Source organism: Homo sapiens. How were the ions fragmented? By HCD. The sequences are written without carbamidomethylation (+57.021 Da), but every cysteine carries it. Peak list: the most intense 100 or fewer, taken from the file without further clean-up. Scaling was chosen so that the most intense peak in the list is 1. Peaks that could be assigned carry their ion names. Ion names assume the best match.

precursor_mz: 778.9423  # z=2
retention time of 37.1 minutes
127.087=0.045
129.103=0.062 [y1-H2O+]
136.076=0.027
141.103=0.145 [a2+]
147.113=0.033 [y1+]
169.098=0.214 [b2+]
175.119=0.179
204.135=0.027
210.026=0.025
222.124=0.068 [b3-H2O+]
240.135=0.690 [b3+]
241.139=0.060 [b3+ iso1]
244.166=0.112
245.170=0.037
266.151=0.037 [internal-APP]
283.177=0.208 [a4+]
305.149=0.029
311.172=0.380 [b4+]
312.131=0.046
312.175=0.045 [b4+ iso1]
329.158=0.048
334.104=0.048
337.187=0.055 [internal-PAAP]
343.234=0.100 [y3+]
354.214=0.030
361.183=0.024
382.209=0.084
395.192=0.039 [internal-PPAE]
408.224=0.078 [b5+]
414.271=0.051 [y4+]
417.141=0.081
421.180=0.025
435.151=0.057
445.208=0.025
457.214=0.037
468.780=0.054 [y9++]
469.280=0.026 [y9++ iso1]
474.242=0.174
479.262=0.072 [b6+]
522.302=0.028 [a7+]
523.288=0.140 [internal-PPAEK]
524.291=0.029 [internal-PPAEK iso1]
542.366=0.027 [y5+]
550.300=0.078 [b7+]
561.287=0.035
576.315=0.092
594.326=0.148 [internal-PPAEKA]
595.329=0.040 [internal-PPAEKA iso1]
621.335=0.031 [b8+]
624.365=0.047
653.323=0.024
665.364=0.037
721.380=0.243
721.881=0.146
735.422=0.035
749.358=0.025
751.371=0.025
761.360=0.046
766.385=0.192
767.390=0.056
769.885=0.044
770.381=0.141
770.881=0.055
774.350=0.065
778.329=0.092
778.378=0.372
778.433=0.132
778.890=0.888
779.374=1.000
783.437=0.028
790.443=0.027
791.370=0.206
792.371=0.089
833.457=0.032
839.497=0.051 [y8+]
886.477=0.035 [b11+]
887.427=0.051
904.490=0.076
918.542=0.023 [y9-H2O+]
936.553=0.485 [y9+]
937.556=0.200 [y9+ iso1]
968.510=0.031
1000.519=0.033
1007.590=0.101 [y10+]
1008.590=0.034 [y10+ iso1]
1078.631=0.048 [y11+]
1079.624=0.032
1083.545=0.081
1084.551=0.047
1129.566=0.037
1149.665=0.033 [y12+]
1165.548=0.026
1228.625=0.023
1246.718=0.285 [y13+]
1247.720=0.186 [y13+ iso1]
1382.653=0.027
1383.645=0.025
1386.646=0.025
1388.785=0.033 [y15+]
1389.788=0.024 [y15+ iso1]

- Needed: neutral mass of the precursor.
  It is 1555.870 Da, since (m/z − 1.00728) × 2 gives that value.

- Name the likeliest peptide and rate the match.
  APAAPAAAPPAEKAPVK (confidence 99%)

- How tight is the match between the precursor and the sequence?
  Taking 778.9434 as the calculated m/z, the error equals -1.4 ppm.

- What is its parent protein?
  Histone H1.2 (H1-2, P16403), residues 5 to 21.

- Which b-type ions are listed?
  b2, b3, b4, b5, b6, b7, b8 and b11.

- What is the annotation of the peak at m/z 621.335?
  What appears at m/z 621.335 is b8+, namely the first 8 residues (APAAPAAA), charge 1+.